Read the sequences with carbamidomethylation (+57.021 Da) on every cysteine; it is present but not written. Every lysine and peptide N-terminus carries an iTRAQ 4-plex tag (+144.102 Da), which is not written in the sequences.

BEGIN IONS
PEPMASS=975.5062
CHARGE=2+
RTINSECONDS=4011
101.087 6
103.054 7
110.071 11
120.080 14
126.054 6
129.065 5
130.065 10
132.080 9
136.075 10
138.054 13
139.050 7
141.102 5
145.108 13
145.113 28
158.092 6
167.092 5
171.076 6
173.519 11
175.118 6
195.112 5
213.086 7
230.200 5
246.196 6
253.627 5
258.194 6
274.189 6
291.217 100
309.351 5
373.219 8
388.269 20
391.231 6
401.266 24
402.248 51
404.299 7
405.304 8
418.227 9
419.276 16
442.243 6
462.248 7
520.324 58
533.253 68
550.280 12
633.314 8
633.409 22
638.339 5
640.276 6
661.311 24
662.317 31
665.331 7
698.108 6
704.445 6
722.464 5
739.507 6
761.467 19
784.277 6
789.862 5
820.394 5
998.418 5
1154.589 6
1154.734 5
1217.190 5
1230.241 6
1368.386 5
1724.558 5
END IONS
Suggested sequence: ICDQWDNLGALTQK
Probability correct: 99%
Elemental formula: C79[13C]6H136N22[15N]2O26S; Theoretical neutral mass: 1948.9920 Da; Share of listed intensity explained: 52%; Cleavages seen: 10 of 13; Protein match: Alpha-actinin-1 (ACTN1, P12814); Species: Homo sapiens; Observed mass: 1948.998 Da; Order taken from the database: W5-L8
Ions assigned: int(GA) = 129.065, a1+ = 230.200, b1+ = 258.194, y1-NH3+ = 274.189, y1+ = 291.217, y2-H2O+ = 401.266, y2-NH3+ = 402.248, b2+ = 418.227, y2+ = 419.276, y3+ = 520.324, b3+ = 533.253, a4+ = 633.314, y4+ = 633.409, b4+ = 661.311, y5+ = 704.445, y6+ = 761.467

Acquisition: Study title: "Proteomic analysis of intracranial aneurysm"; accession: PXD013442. Species: Homo sapiens. Experimental condition: material: brain vessel tissue; groups in itraq mix: control and three intracranial aneurysm subgroups (pooled). Proteolysis was carried out with trypsin. Instrument = LTQ Orbitrap; fragmentation = HCD.